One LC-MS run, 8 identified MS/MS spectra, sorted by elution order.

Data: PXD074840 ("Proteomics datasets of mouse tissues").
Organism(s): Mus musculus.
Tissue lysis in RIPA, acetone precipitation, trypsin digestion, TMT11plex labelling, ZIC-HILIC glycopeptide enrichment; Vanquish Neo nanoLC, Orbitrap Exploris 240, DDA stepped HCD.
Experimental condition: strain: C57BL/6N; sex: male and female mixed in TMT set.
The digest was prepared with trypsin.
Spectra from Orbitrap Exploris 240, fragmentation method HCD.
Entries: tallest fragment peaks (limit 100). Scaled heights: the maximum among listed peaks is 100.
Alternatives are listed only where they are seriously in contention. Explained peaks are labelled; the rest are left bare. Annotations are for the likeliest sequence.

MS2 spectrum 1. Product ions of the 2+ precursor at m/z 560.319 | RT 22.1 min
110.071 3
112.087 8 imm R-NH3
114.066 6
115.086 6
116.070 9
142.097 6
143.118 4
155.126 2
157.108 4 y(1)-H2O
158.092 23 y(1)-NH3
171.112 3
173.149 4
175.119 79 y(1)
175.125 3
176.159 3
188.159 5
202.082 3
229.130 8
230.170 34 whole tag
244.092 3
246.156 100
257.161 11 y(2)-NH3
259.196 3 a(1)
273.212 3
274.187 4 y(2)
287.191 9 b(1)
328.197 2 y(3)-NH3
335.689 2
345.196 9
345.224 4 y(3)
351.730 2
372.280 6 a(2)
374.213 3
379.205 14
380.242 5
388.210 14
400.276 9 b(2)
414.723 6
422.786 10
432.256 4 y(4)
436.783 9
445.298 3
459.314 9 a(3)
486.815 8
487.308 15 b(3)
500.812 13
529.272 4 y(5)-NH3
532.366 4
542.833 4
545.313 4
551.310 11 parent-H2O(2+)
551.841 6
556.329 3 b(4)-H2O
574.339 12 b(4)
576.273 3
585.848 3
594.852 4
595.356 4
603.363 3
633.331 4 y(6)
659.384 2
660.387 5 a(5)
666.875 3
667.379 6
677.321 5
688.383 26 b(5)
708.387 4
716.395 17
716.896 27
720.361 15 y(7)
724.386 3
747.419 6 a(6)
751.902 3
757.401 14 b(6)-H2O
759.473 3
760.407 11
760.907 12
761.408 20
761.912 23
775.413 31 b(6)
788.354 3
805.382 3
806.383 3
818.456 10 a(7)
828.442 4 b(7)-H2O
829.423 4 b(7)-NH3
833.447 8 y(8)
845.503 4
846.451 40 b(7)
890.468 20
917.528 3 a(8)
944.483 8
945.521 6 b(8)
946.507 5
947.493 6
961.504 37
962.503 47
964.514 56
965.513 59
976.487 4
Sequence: (+229.16)-GLSSNSAVR
Confidence in the match: confident
Molecular formula: C43[13C]4H83N14[15N]O16; Order not fixed by the main ion series: none

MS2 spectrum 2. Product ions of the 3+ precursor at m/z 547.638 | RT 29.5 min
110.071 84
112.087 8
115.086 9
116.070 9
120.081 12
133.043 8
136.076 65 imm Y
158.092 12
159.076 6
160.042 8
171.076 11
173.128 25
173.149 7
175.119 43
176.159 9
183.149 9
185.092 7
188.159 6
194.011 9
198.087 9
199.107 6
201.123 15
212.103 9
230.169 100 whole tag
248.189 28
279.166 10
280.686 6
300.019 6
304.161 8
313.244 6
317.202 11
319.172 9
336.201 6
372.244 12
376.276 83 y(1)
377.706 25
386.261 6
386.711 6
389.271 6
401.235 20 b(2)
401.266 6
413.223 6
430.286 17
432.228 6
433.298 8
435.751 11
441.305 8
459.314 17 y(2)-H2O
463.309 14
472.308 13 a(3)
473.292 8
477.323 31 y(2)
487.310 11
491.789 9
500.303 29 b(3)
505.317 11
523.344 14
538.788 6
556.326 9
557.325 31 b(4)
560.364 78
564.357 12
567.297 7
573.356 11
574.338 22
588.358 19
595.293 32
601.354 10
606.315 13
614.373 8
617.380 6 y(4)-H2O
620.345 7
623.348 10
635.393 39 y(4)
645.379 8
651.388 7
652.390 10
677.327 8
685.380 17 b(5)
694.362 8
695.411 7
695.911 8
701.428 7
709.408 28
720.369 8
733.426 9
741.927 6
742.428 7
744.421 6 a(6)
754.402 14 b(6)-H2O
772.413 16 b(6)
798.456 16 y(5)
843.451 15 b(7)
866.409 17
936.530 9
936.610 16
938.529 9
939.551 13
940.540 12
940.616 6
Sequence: (+229.16)-GNVGQSAYSATK(+229.16)
Confidence in the match: confident
Molecular formula: C65[13C]8H119N17[15N]2O23; Order not fixed by the main ion series: G1-N2, S9-A10

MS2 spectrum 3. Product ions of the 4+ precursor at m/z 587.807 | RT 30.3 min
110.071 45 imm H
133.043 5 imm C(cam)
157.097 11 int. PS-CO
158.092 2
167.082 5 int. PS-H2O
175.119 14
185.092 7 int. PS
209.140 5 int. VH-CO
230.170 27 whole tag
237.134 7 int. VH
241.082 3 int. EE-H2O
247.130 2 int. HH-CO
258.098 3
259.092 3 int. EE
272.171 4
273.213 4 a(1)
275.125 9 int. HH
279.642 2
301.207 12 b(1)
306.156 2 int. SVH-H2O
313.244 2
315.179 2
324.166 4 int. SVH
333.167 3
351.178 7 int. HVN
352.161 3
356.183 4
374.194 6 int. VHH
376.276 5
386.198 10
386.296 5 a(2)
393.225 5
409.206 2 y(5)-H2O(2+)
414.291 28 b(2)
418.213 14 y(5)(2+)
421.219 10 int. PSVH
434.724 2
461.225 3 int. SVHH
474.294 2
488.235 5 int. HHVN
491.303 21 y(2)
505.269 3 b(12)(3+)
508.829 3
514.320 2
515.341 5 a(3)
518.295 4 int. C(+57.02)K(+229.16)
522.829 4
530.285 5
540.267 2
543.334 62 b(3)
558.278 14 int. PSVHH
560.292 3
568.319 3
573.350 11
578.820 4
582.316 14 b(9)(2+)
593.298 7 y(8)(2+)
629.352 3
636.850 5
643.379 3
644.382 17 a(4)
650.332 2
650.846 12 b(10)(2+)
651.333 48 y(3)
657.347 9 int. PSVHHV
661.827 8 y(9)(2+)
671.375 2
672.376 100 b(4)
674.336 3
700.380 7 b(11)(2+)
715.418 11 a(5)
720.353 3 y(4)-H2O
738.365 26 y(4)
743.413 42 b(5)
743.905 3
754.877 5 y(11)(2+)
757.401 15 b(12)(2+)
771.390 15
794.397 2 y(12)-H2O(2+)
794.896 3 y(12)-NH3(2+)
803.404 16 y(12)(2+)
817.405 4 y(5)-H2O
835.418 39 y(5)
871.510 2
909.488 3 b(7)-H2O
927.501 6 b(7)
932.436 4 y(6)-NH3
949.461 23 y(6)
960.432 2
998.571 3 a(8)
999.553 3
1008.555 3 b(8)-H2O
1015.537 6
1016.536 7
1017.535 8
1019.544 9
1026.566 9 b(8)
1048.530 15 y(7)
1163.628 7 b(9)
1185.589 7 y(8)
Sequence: (+229.16)-AIEEAPSVHHVNPSC(+57.02)K(+229.16)D
Confidence in the match: confident
Molecular formula: C95[13C]8H164N26[15N]2O32S; Order not fixed by the main ion series: K16-D17

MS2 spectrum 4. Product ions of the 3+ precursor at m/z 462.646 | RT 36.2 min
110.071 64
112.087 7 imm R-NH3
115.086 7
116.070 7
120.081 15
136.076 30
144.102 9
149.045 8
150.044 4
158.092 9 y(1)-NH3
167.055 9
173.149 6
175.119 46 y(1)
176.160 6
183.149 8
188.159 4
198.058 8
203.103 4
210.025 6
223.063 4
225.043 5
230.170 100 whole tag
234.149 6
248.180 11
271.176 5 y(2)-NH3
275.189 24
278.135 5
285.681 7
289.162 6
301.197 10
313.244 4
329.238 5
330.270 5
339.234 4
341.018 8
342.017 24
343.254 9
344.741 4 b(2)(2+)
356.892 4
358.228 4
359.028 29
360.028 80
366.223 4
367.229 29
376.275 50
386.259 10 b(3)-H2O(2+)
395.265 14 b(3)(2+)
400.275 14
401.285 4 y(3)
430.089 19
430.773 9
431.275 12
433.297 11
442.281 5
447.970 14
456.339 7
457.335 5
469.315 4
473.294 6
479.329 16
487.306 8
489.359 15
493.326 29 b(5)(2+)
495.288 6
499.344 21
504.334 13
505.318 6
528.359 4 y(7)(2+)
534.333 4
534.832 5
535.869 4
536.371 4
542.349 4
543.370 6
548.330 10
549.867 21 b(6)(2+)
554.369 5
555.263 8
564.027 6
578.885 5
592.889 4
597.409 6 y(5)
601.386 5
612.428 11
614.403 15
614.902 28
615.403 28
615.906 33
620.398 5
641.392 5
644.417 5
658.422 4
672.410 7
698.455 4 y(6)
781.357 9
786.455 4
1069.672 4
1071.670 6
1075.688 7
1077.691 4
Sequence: (+229.16)-TK(+229.16)TPVLIR
Confidence in the match: probable
Molecular formula: C58[13C]8H118N14[15N]2O15; Order not fixed by the main ion series: P4-V5

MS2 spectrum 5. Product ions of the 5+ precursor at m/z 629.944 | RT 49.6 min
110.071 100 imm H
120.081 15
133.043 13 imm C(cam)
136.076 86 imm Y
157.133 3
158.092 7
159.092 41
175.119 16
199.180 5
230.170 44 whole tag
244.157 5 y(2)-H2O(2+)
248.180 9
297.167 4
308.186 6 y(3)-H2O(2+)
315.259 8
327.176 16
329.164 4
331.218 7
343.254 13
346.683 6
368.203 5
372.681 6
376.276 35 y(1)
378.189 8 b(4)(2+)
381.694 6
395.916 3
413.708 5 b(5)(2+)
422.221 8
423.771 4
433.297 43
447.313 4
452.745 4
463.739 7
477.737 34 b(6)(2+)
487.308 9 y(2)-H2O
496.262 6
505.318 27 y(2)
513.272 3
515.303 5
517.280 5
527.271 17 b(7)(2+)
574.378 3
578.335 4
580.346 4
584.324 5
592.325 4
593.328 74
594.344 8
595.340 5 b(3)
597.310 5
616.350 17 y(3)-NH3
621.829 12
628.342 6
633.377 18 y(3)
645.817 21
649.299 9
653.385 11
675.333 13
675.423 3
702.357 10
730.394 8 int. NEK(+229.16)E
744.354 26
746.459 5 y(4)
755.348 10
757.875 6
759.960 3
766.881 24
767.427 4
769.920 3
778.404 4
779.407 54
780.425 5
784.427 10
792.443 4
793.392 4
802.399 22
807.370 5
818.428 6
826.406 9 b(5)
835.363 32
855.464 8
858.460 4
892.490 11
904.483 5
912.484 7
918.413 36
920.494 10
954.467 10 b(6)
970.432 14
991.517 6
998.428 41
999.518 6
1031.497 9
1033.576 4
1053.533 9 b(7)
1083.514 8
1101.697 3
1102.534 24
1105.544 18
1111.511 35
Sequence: (+229.16)-HIDC(+57.02)AQVYQNEK(+229.16)EVGVALQEK(+229.16)
Confidence in the match: probable
Molecular formula: C129[13C]12H228N33[15N]3O42S; Order not fixed by the main ion series: H1-D3, Y8-A17
Likely also present: (+229.16)-TPSC(+57.02)C(+57.02)YLWC(+57.02)GK(+229.16) (3+, m/z 630.64): y(2) 433.297, b(3) 515.303, y(3) 593.328, b(4) 675.333, y(4) 779.407, b(5) 835.363, y(5) 892.490, b(6) 998.428, b(7) 1111.511

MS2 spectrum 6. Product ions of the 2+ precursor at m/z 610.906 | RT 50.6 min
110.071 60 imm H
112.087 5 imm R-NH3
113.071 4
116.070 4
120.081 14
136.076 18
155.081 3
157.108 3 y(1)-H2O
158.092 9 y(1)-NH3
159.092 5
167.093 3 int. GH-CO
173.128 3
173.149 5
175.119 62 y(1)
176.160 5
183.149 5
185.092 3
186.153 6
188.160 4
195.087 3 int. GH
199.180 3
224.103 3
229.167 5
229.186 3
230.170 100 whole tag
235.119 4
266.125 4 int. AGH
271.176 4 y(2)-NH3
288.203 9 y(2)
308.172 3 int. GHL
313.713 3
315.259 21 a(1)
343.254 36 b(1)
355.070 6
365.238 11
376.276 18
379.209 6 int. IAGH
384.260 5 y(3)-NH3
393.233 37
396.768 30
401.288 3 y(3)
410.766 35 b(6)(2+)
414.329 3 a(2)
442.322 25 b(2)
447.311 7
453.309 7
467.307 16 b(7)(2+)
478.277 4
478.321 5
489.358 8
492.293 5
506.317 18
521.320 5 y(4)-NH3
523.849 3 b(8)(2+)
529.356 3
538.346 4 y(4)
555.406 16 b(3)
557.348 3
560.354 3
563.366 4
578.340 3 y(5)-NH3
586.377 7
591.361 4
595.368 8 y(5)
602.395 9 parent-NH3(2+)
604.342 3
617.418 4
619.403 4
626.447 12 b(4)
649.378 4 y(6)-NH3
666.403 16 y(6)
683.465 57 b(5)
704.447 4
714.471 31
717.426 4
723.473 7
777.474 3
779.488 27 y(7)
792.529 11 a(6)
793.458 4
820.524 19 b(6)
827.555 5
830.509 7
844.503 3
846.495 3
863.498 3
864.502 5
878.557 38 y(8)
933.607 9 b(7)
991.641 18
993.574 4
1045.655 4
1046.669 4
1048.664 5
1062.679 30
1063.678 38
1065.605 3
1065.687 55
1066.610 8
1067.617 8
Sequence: (+229.16)-LVIAGHLLR
Confidence in the match: confident
Molecular formula: C54[13C]4H102N15[15N]O12; Order not fixed by the main ion series: none

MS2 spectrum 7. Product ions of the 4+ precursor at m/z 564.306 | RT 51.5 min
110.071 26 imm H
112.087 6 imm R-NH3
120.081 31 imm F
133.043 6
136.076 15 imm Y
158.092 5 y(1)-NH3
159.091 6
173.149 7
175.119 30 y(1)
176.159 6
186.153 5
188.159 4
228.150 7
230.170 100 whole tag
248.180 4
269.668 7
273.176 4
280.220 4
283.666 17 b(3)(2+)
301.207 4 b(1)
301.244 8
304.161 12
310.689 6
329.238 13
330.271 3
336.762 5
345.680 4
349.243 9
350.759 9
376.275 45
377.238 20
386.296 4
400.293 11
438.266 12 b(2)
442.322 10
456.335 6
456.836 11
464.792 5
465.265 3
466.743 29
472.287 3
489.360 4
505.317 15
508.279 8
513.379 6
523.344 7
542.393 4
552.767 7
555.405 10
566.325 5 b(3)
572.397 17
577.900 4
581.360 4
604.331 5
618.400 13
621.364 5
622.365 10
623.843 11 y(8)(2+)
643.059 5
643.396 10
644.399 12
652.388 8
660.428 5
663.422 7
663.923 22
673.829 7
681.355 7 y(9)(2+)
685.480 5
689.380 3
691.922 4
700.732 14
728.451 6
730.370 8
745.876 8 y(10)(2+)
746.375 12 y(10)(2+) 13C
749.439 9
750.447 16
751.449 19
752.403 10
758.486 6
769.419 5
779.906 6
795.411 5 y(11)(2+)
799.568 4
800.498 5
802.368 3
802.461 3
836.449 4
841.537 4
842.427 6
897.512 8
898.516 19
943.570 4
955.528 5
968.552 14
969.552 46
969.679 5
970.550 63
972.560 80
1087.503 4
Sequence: (+229.16)-AHQVVEDGYEFFAK(+229.16)R
Confidence in the match: confident
Molecular formula: C98[13C]8H158N24[15N]2O28; Order not fixed by the main ion series: G8-K14

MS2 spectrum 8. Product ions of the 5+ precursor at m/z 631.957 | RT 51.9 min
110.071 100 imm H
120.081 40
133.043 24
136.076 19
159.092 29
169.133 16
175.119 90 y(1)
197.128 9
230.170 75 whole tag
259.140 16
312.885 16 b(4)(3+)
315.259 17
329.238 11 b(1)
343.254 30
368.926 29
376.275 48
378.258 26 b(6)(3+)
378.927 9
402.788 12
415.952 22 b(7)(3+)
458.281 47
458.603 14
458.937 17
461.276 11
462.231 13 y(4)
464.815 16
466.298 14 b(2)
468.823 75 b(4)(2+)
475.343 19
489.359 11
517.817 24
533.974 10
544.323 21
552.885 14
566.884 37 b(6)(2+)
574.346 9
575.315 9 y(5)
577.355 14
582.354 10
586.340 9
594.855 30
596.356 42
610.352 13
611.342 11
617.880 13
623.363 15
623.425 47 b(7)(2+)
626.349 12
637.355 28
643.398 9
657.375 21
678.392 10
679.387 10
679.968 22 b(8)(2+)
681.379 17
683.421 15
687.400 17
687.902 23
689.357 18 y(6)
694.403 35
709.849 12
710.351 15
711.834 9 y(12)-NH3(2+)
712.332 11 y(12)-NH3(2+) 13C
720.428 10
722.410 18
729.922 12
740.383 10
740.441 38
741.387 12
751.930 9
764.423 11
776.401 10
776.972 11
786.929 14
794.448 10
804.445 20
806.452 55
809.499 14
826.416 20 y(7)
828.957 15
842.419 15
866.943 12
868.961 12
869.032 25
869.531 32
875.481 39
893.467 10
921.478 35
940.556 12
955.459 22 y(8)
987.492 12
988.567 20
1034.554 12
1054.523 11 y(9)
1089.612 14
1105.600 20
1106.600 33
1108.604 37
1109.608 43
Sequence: (+229.16)-VHLK(+229.16)PVLLQTEQEQVEHNLASER
Confidence in the match: confident
Molecular formula: C133[13C]8H233N37[15N]2O42; Order not fixed by the main ion series: L3-K4, P5-V6, Q9-Q14, A20-E22